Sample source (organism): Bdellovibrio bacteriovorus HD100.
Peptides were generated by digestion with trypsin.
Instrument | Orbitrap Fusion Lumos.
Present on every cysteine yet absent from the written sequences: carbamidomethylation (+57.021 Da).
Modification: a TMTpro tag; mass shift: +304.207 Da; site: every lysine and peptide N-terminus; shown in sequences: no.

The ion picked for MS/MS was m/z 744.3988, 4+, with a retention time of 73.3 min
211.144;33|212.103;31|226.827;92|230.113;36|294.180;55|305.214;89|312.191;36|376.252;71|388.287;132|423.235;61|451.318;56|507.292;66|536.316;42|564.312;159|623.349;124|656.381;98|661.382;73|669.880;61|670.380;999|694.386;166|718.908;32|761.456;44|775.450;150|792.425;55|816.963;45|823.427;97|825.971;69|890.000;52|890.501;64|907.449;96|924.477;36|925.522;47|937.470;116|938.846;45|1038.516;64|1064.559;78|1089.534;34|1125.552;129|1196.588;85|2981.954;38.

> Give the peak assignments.
y3 423.235; y4 536.316; y5 623.349; y6 694.386; y7 823.427; y8 937.470; y9 1038.516; y10 1125.552; y11 1196.588; b1 376.252; b2 507.292; b3 564.312; b5 792.425; b6 907.449; b7++ 670.380; b8++ 718.908; b9++ 775.450; b10++ 825.971; b11++ 890.000; b12++ 925.522; b10-H2O++ 816.963; internal PI 211.144; internal TQ-H2O 212.103; internal TQ 230.113; internal PIT-H2O 294.180; internal PIT 312.191; whole tag 305.214; b11++ M+1 890.501

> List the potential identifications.
AMGLDDKPITQASTNEASIFTR
Chance of being right: 0.99